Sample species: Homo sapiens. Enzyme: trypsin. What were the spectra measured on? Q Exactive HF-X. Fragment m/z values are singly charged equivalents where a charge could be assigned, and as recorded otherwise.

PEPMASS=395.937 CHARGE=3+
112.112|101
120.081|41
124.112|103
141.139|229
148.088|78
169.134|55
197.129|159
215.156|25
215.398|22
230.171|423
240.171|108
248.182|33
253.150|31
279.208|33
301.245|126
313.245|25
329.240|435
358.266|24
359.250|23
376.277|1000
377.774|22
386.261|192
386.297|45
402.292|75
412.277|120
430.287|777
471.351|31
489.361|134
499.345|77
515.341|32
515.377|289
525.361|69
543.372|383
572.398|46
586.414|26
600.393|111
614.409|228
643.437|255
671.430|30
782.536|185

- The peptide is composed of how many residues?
  Length: 7 residues.

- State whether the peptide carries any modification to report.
  Yes, specifically a TMT 6/10/11-plex tag on the N-terminus and a TMT 6/10/11-plex tag on K7.

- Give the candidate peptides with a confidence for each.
  (+229.16)-VTLPGLK(+229.16) (prob. 0.90); alternatively (+229.16)-VTLGPLK(+229.16) (prob. 0.05)
The order of two neighbouring residues is in doubt.

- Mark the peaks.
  {"y1": 376.28, "b2": 430.29, "b1": 329.24, "cleaved tag": 230.17, "b3": 543.37, "a3": 515.38, "y4": 643.44, "y2": 489.36, "a1": 301.25, "b2-H2O": 412.28, "a2": 402.29, "b3-H2O": 525.36, "y2-H2O": 471.35, "y1-H2O": 358.27, "y1-NH3": 359.25}

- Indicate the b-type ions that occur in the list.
  b1, b2 and b3.

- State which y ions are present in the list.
  y1, y2 and y4.